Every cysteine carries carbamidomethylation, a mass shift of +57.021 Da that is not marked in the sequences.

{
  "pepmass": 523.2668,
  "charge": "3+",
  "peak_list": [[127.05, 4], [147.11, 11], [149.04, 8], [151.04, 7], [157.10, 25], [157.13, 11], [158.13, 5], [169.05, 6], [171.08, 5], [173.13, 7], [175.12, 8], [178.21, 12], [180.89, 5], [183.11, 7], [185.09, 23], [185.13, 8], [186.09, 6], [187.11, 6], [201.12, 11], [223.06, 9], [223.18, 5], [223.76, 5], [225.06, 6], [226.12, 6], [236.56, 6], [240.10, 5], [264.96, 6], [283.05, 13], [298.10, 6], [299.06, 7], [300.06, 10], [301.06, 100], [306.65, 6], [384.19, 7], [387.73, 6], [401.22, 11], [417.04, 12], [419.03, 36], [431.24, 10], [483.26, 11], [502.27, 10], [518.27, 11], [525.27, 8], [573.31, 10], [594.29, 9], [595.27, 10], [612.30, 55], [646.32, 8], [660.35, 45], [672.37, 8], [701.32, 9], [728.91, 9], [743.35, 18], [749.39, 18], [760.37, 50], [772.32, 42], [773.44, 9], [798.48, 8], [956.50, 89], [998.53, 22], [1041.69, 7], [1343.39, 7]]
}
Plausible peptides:
  SPLNAEPVNQSFHK [0.99]
PTMs: none; Calculated mass: 1566.7791 Da; Matched intensity: 37%; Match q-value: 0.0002; Measured neutral mass: 1566.779 Da; Order not fixed by the main ion series: S1-P2, L3-A5, P7-V8, F12-H13
Explained peaks: [(147.11, "y1"), (431.24, "y3"), (518.27, "y4"), (646.32, "y5"), (760.37, "y6"), (956.50, "y8"), (185.09, "b2"), (483.26, "b5"), (612.30, "b6"), (743.35, "y6-NH3"), (594.29, "b6-H2O"), (595.27, "b6-NH3"), (157.10, "a2"), (525.27, "internal PLNAE")]

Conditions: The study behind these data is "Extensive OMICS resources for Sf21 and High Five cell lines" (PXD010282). Organisms in this study: Spodoptera frugiperda and Trichoplusia ni. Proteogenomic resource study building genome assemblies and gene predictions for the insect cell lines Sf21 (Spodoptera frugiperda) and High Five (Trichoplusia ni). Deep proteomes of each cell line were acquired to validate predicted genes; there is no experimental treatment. The sample: strain: High Five; material: cells; extract: tryptic peptides, high pH reversed-phase prefractionated; method: MaxQuant Andromeda peak list, HCD FTMS. The peptides result from digestion with trypsin. Where isotope peaks gave a fragment's charge, it was converted to its singly charged m/z.